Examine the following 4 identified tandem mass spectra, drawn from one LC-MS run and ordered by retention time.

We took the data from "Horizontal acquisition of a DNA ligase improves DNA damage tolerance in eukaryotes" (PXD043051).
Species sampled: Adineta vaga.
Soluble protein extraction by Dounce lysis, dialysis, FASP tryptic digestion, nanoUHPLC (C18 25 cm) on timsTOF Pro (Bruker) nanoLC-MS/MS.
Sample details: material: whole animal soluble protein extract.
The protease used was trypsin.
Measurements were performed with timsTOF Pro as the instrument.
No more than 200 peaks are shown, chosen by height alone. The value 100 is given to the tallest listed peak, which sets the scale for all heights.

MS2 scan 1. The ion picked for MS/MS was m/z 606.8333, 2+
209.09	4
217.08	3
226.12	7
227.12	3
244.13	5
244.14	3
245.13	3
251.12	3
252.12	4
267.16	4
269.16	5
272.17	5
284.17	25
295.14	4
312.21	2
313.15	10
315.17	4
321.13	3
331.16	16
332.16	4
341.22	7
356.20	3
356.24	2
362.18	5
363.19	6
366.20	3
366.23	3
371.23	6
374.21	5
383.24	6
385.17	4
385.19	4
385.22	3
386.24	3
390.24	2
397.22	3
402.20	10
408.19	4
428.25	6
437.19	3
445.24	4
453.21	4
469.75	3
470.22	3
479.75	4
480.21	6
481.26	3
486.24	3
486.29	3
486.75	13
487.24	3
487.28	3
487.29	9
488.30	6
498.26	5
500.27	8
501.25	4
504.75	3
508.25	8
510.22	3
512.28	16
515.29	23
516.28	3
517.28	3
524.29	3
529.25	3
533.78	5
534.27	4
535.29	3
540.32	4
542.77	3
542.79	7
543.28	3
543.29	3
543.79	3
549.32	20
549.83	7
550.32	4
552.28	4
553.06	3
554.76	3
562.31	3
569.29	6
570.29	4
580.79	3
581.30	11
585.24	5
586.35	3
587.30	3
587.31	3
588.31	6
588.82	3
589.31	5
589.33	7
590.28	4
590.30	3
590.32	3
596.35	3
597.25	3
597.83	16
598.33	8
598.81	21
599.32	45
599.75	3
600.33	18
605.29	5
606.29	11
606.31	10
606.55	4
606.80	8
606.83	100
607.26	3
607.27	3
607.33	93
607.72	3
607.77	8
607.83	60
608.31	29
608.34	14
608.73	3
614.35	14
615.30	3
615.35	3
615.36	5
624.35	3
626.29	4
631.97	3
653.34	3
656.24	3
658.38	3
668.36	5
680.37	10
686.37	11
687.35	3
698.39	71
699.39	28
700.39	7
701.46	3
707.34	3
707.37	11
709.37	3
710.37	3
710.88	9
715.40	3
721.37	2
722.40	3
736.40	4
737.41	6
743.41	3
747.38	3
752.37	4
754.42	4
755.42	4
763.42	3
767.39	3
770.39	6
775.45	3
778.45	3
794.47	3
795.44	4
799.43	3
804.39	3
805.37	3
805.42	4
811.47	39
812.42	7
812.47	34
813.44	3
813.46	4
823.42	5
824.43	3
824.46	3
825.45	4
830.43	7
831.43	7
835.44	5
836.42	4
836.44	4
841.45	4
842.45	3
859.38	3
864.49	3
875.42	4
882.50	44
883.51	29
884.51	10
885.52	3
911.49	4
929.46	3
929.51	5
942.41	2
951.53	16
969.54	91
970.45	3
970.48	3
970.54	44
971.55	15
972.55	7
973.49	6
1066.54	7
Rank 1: DKSAIVSEVHK [99%]
Matched intensity: 57%; Order taken from the database: none
Peak assignments: 284.17 is y2; 383.24 is y3; 512.28 is y4; 599.32 is y5; 698.39 is y6; 811.47 is y7; 882.50 is y8; 969.54 is y9; 549.32 is y10++; 244.13 is b2; 331.16 is b3; 402.20 is b4; 515.29 is b5; 614.35 is b6; 830.43 is b8; 533.78 is b10++; 581.30 is y5-H2O; 680.37 is y6-H2O; 864.49 is y8-H2O; 951.53 is y9-H2O; 540.32 is y10-H2O++; 226.12 is b2-H2O; 313.15 is b3-H2O; 385.17 is b4-NH3; 498.26 is b5-NH3; 596.35 is b6-H2O; 812.42 is b8-H2O; 911.49 is b9-H2O; 374.21 is a4; 487.29 is a5; 597.83 is parent-H2O++; 606.83 is parent++; 217.08 is internal SE; 371.23 is internal SAIV; 227.12 is b2-H2O M+1; 488.30 is a5 M+1; 516.28 is b5 M+1; 549.83 is y10++ M+1; 550.32 is y10++ M+2; 598.33 is parent-H2O++ M+1; 607.33 is parent++ M+1; 615.35 is b6 M+1; 699.39 is y6 M+1; 700.39 is y6 M+2; 812.47 is y7 M+1; 831.43 is b8 M+1; 883.51 is y8 M+1; 884.51 is y8 M+2; 885.52 is y8 M+3; 970.54 is y9 M+1; 971.55 is y9 M+2; 972.55 is y9 M+3

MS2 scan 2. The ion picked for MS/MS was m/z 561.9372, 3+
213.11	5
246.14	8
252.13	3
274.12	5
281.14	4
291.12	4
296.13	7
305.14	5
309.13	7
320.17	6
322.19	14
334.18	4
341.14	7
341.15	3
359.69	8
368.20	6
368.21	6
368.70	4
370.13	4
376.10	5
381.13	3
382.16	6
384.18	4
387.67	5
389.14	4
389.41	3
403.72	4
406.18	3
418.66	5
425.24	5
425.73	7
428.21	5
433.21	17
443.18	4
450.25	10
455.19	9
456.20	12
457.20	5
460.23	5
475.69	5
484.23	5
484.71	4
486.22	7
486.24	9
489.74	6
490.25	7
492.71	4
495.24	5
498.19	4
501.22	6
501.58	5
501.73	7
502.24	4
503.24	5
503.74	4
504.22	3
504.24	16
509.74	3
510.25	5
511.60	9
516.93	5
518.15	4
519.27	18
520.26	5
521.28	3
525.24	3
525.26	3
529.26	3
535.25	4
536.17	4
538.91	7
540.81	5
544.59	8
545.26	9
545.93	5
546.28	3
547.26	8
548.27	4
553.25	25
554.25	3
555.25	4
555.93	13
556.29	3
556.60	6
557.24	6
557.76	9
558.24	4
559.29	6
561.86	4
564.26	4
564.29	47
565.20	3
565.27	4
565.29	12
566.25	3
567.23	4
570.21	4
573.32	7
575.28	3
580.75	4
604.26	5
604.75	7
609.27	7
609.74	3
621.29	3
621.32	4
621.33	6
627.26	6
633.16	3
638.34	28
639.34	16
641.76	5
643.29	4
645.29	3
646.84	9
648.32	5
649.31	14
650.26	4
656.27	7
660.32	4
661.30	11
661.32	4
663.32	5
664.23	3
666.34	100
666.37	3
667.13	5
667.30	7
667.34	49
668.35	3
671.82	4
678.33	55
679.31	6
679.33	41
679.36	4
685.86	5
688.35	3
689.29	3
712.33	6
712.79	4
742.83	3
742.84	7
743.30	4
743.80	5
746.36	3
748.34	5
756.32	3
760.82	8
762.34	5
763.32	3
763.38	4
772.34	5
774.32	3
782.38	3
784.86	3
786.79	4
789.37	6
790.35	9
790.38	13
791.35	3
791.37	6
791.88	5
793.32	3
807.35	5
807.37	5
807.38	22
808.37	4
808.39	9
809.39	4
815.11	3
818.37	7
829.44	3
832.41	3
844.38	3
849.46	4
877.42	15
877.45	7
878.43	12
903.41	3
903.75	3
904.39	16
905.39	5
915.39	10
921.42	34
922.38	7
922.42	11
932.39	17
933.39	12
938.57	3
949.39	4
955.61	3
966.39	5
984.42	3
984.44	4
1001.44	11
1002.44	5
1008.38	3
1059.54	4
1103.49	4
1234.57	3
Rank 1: LPHGNFPNQNDQFR [95%]
Matched intensity: 33%; Order taken from the database: L1-N5, F13-R14
Peak assignments: 322.19 is y2; 450.25 is y3; 565.27 is y4; 679.31 is y5; 807.37 is y6; 921.42 is y7; 509.74 is y8++; 519.27 is b5; 666.34 is b6; 763.38 is b7; 877.42 is b8; 503.24 is b9++; 1234.57 is b11; 433.21 is y3-NH3; 547.26 is y4-H2O; 661.30 is y5-H2O; 789.37 is y6-H2O; 790.35 is y6-NH3; 903.41 is y7-H2O; 904.39 is y7-NH3; 1001.44 is y8-NH3; 501.22 is y8-NH3++; 648.32 is b6-H2O; 649.31 is b6-NH3; 746.36 is b7-NH3; 609.27 is b11-NH3++; 638.34 is a6; 555.93 is parent-H2O+++; 309.13 is internal HGN; 406.18 is internal PHGN; 456.20 is internal HGNF; 553.25 is internal PHGNF; 457.20 is internal HGNF M+1; 503.74 is b9++ M+1; 548.27 is y4-H2O M+1; 554.25 is internal PHGNF M+1; 639.34 is a6 M+1; 791.35 is y6-NH3 M+1; 808.37 is y6 M+1; 878.43 is b8 M+1; 922.42 is y7 M+1; 1002.44 is y8-NH3 M+1

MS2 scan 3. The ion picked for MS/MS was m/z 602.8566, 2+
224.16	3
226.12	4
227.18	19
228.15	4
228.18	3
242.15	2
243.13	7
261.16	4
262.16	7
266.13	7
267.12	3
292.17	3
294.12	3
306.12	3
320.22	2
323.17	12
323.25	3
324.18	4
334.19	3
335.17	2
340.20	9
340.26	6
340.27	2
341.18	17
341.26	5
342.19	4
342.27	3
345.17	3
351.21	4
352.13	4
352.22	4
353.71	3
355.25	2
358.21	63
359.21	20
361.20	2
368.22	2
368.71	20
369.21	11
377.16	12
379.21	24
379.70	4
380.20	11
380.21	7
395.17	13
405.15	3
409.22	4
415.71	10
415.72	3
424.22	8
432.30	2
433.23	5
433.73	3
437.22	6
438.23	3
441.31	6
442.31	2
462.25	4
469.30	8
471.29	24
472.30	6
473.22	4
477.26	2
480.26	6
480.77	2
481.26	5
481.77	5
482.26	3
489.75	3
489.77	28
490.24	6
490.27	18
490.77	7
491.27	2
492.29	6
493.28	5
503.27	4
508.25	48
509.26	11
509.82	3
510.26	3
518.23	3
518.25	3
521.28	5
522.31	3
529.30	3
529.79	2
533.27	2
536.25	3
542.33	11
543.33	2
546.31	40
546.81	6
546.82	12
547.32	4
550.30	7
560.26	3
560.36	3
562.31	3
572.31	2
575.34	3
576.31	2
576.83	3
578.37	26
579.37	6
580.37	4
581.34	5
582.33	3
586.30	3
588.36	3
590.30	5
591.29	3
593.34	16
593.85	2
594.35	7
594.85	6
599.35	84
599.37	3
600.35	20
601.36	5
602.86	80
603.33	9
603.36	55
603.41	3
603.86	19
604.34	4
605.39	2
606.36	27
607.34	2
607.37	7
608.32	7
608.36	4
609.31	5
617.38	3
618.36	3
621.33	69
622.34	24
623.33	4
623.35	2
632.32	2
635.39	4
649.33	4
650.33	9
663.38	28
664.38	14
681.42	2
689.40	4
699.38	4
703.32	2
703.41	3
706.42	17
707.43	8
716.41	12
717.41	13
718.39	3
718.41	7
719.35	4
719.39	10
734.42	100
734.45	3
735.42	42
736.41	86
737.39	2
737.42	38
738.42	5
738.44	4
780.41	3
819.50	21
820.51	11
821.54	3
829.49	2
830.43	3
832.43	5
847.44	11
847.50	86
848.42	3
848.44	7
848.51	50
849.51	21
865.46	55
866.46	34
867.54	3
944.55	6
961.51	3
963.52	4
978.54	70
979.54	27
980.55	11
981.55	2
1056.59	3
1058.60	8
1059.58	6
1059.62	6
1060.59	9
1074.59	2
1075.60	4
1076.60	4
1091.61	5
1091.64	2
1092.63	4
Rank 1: LLLEHGALPNK [99%]
Matched intensity: 69%; Order taken from the database: none
Peak assignments: 261.16 is y2; 358.21 is y3; 471.29 is y4; 542.33 is y5; 599.35 is y6; 736.41 is y7; 368.71 is y7++; 865.46 is y8; 433.23 is y8++; 978.54 is y9; 489.77 is y9++; 1091.61 is y10; 546.31 is y10++; 227.18 is b2; 340.26 is b3; 469.30 is b4; 606.36 is b5; 663.38 is b6; 734.42 is b7; 847.50 is b8; 944.55 is b9; 1058.60 is b10; 340.20 is y3-H2O; 341.18 is y3-NH3; 582.33 is y6-NH3; 719.39 is y7-NH3; 847.44 is y8-H2O; 848.42 is y8-NH3; 424.22 is y8-H2O++; 961.51 is y9-NH3; 480.77 is y9-H2O++; 481.26 is y9-NH3++; 1074.59 is y10-NH3; 588.36 is b5-H2O; 716.41 is b7-H2O; 829.49 is b8-H2O; 441.31 is a4; 578.37 is a5; 635.39 is a6; 706.42 is a7; 819.50 is a8; 602.86 is parent++; 242.15 is internal GAL; 243.13 is internal LE; 266.13 is internal HGA; 379.21 is internal HGAL; 395.17 is internal EHGA; 493.28 is internal LLEH; 359.21 is y3 M+1; 369.21 is y7++ M+1; 380.21 is internal HGAL M+1; 433.73 is y8++ M+1; 442.31 is a4 M+1; 490.27 is y9++ M+1; 490.77 is y9++ M+2; 543.33 is y5 M+1; 579.37 is a5 M+1; 580.37 is a5 M+2; 600.35 is y6 M+1; 603.36 is parent++ M+1; 603.86 is parent++ M+2; 607.37 is b5 M+1; 664.38 is b6 M+1; 707.43 is a7 M+1; 735.42 is b7 M+1; 737.42 is y7 M+1; 738.42 is y7 M+2; 848.44 is y8-H2O M+1; 848.51 is b8 M+1; 849.51 is b8 M+2; 866.46 is y8 M+1; 979.54 is y9 M+1; 980.55 is y9 M+2

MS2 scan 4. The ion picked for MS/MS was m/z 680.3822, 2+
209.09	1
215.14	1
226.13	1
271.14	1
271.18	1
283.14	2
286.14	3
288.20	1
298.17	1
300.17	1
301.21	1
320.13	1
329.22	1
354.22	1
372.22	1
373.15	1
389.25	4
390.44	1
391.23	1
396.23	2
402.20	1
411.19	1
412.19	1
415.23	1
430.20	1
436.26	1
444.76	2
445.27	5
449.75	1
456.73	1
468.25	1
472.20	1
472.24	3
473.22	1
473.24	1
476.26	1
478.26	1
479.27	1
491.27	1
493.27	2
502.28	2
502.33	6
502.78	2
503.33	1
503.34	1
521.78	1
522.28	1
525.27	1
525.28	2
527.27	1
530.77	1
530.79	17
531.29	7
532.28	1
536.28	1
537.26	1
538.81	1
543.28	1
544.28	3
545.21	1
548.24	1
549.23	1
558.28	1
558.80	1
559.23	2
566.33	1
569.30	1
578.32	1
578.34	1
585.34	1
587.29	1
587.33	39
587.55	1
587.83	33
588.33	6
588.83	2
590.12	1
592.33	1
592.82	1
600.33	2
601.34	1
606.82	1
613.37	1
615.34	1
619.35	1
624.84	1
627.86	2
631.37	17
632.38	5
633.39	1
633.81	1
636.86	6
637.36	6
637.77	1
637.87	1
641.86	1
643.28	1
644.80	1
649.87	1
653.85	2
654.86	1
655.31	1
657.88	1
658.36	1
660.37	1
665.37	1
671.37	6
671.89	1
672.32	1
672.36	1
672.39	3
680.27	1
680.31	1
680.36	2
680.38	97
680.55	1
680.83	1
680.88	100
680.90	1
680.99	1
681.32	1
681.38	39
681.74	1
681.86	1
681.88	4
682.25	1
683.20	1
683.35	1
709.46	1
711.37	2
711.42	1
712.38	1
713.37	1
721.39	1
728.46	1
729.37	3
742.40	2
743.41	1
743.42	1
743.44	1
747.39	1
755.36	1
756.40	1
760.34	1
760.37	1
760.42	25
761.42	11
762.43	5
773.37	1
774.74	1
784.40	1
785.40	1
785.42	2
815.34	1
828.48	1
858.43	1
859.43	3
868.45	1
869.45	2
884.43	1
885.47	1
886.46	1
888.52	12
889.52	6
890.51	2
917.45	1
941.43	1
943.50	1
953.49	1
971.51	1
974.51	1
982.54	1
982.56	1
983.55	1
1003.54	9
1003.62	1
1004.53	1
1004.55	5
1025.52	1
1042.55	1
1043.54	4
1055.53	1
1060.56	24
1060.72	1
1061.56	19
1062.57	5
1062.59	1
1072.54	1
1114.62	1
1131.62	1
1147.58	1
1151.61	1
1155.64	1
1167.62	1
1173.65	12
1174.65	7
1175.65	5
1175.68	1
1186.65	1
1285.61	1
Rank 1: SVLGDKEELTIR [99%]
Matched intensity: 71%; Order taken from the database: I11-R12
Peak assignments: 288.20 is y2; 389.25 is y3; 502.33 is y4; 631.37 is y5; 760.42 is y6; 888.52 is y7; 444.76 is y7++; 1003.54 is y8; 502.28 is y8++; 1060.56 is y9; 530.79 is y9++; 1173.65 is y10; 587.33 is y10++; 636.86 is y11++; 472.24 is b5; 600.33 is b6; 729.37 is b7; 858.43 is b8; 971.51 is b9; 1072.54 is b10; 372.22 is y3-NH3; 613.37 is y5-H2O; 742.40 is y6-H2O; 493.27 is y8-H2O++; 1042.55 is y9-H2O; 1043.54 is y9-NH3; 521.78 is y9-H2O++; 1155.64 is y10-H2O; 578.32 is y10-H2O++; 627.86 is y11-H2O++; 711.37 is b7-H2O; 953.49 is b9-H2O; 1055.53 is b10-NH3; 1167.62 is b11-H2O; 671.37 is parent-H2O++; 680.38 is parent++; 215.14 is internal LT; 286.14 is internal LGD; 503.34 is y4 M+1; 531.29 is y9++ M+1; 587.83 is y10++ M+1; 588.33 is y10++ M+2; 637.36 is y11++ M+1; 680.88 is parent++ M+1; 712.38 is b7-H2O M+1; 889.52 is y7 M+1; 1004.55 is y8 M+1; 1061.56 is y9 M+1; 1062.57 is y9 M+2; 1174.65 is y10 M+1; 1175.65 is y10 M+2